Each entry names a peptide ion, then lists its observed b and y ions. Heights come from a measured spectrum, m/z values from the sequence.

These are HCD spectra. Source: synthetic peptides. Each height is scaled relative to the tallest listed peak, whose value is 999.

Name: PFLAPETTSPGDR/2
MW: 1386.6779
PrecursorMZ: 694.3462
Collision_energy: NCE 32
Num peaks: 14
175.12 435 y1+
245.13 587 b2+
347.17 23 y3+
358.21 399 b3+
429.25 269 b4+
480.23 114 y9++
515.74 11 y10++
632.30 42 y6+
733.35 85 y7+
756.39 17 b7+
862.39 46 y8+
959.44 999 y9+
1030.48 200 y10+
1143.56 238 y11+

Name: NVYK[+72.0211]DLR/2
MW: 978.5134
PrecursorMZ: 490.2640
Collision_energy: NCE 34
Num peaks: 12
175.12 228 y1+
214.12 117 b2+
288.20 537 y2+
302.18 7 y4++
377.18 24 b3+
383.71 52 y5++
403.23 118 y3+
433.24 4 y6++
577.30 20 b4+
603.35 263 y4+
766.41 999 y5+
865.48 42 y6+

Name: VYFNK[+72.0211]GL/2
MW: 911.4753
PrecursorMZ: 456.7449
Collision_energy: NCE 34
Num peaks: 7
132.10 826 y1+
189.12 618 y2+
263.14 999 b2+
362.69 245 b5++
389.24 517 y3+
410.21 222 b3+
524.25 178 b4+

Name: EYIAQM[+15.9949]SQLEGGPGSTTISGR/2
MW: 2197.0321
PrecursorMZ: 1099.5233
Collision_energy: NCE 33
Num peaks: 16
175.12 297 y1+
232.14 206 y2+
293.11 322 b2+
319.17 416 y3+
406.20 191 b3+
432.26 124 y4+
533.30 140 y5+
634.35 133 y6+
721.38 171 y7+
875.46 414 y9+
932.48 336 y10+
989.50 999 y11+
1118.54 824 y12+
1231.63 437 y13+
1359.69 164 y14+
1446.72 502 y15+

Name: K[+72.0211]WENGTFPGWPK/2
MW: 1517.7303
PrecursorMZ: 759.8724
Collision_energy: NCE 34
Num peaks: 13
147.11 300 y1+
244.17 765 y2+
387.20 370 b2+
430.24 136 y3+
487.27 49 y4+
516.25 220 b3+
584.32 999 y5+
731.39 97 y6+
832.44 76 y7+
889.46 187 y8+
1003.50 222 y9+
1132.54 485 y10+
1318.62 172 y11+

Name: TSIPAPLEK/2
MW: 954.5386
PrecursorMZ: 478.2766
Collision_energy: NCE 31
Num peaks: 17
147.11 160 y1+
189.09 363 b2+
243.65 2 y4++
276.16 70 y2+
279.17 3 y5++
302.17 39 b3+
327.69 377 y6++
384.24 57 y7++
389.24 31 y3+
399.22 7 b4+
470.26 29 b5+
486.29 490 y4+
557.33 91 y5+
654.38 999 y6+
767.47 61 y7+
809.44 4 b8+
854.50 17 y8+

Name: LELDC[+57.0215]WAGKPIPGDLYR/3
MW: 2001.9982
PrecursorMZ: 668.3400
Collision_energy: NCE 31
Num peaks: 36
175.12 247 y1+
243.13 607 b2+
312.16 97 y5++
338.18 43 y2+
356.22 85 b3+
360.69 211 y6++
417.23 74 y7++
451.27 184 y3+
529.80 24 y9++
537.26 13 b9++
558.31 67 y10++
566.29 50 y4+
593.83 123 y11++
623.31 101 y5+
642.33 53 b11++
686.87 150 y12++
719.36 28 b13++
720.37 774 y6+
766.89 137 y13++
817.35 25 b6+
824.40 172 y14++
833.45 52 y7+
880.94 147 y15++
888.39 11 b7+
930.50 999 y8+
945.41 16 b8+
945.46 140 y16++
1058.60 38 y9+
1073.51 50 b9+
1115.62 114 y10+
1170.56 26 b10+
1186.66 69 y11+
1283.65 5 b11+
1372.74 6 y12+
1532.77 8 y13+
1552.75 5 b14+

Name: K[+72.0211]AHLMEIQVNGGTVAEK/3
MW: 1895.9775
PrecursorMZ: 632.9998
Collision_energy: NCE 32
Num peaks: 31
147.11 472 y1+
261.66 7 b4++
272.16 74 b2+
274.16 39 y5++
276.16 135 y2+
327.18 26 b5++
331.18 2 y7++
347.19 195 y3+
391.70 179 b6++
409.22 175 b3+
437.74 2 y9++
446.26 95 y4+
448.24 90 b7++
501.76 6 y10++
512.27 133 b8++
522.30 193 b4+
547.31 76 y5+
561.80 14 b9++
604.33 152 y6+
653.34 245 b5+
661.35 430 y7+
775.39 742 y8+
782.39 999 b6+
811.42 13 b15++
848.94 8 y16++
874.46 360 y9+
895.47 423 b7+
1002.52 42 y10+
1023.53 337 b8+
1115.61 9 y11+
1122.60 29 b9+

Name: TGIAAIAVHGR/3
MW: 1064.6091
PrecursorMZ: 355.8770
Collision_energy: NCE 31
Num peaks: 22
159.08 401 b2+
175.12 144 y1+
185.10 144 y3++
232.14 199 y2+
234.64 92 y4++
270.16 208 y5++
272.16 125 b3+
326.70 380 y6++
343.20 6 b4+
362.22 232 y7++
369.20 484 y3+
397.74 488 y8++
414.23 28 b5+
454.28 89 y9++
468.27 519 y4+
482.79 63 y10++
527.32 7 b6+
539.30 999 y5+
598.36 13 b7+
652.39 391 y6+
723.43 237 y7+
794.46 192 y8+

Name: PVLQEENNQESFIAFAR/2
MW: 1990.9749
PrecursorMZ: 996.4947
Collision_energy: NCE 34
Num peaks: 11
175.12 675 y1+
197.13 999 b2+
246.16 179 y2+
310.21 265 b3+
438.27 152 b4+
464.26 442 y4+
567.31 152 b5+
811.45 199 y7+
940.49 198 y8+
1296.63 185 y11+
1425.68 139 y12+

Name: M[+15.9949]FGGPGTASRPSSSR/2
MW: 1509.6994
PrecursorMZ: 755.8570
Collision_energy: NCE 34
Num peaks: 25
175.12 600 y1+
262.15 80 y2+
295.11 238 b2+
349.18 74 y3+
352.13 158 b3+
388.70 19 y7++
409.15 126 b4+
424.22 208 y8++
436.22 36 y4+
533.27 999 y5+
551.78 327 y11++
563.23 21 b6+
580.29 166 y12++
608.81 299 y13++
664.28 31 b7+
682.34 380 y14++
689.37 86 y6+
776.40 55 y7+
847.44 57 y8+
978.45 161 b10+
1102.56 75 y11+
1159.58 22 y12+
1216.60 64 y13+
1249.56 38 b13+
1336.59 94 b14+

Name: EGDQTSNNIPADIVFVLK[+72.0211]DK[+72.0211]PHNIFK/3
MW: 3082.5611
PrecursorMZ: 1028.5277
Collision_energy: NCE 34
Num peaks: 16
147.11 425 y1+
294.18 508 y2+
302.10 132 b3+
407.27 151 y3+
521.31 207 y4+
658.37 230 y5+
692.39 413 y10++
755.42 999 y6+
955.54 400 y7+
959.41 272 b9+
1070.56 633 y8+
1270.68 961 y9+
1383.76 750 y10+
1482.83 453 y11+
1629.90 510 y12+
1728.97 156 y13+